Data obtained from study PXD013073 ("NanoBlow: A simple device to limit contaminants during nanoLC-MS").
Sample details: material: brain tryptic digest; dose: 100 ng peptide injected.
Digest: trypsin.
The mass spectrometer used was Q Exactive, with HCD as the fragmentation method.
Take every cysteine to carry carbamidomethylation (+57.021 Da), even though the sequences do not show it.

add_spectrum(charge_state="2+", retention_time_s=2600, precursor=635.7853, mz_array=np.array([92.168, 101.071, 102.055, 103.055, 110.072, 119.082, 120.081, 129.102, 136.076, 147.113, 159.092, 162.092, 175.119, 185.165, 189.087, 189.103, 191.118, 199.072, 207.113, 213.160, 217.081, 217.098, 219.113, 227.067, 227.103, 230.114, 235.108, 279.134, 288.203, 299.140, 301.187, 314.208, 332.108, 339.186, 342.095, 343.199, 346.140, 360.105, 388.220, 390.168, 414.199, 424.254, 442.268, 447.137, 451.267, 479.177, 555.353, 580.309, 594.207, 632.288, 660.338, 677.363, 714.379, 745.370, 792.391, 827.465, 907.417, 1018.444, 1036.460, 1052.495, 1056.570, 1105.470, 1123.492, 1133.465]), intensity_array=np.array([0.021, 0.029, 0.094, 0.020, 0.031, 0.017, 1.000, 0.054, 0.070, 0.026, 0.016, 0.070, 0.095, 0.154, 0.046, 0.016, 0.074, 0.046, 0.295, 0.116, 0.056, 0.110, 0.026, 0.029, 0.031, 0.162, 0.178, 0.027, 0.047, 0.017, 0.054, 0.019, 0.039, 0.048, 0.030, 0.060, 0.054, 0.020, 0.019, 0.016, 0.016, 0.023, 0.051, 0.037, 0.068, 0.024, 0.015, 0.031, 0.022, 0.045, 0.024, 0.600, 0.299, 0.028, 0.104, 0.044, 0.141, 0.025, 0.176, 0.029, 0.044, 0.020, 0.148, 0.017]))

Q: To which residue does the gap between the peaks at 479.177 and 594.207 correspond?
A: Observed difference: 115.030. Matching residue: aspartate (D). Residue mass: 115.027.

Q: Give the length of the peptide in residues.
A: A total of 10 residues.

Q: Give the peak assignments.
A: y(1) at 175.119, y(2) at 288.203, y(3) at 451.267, y(4) at 580.309, y(5) at 677.363, y(5)^2+ at 339.186, y(6) at 792.391, y(7) at 907.417, y(8) at 1036.460, y(9) at 1123.492, b(2) at 235.108, b(4) at 479.177, b(5) at 594.207, y(5)-NH3 at 660.338, y(8)-H2O at 1018.444, b(2)-H2O at 217.098, b(3)-H2O at 346.140, a(2) at 207.113, int. SE-CO at 189.087, int. SE-H2O at 199.072, int. SE at 217.081, int. PE at 227.103, int. SED at 332.108, int. EDD-H2O at 342.095, int. EDD at 360.105, int. PEY at 390.168, int. SEDD at 447.137, E immonium at 102.055, F immonium at 120.081, Y immonium at 136.076

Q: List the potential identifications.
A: {"FSEDDPEYLR": "99%"}
Likely interfering peptide: VITQIPGATSPGK (2+, m/z 634.87): y(1) at 147.113, b(2) at 213.160, y(3) at 301.187, b(3) at 314.208, y(4) at 388.220, b(4) at 442.268, b(5) at 555.353, y(8) at 714.379, y(9) at 827.465, y(11) at 1056.570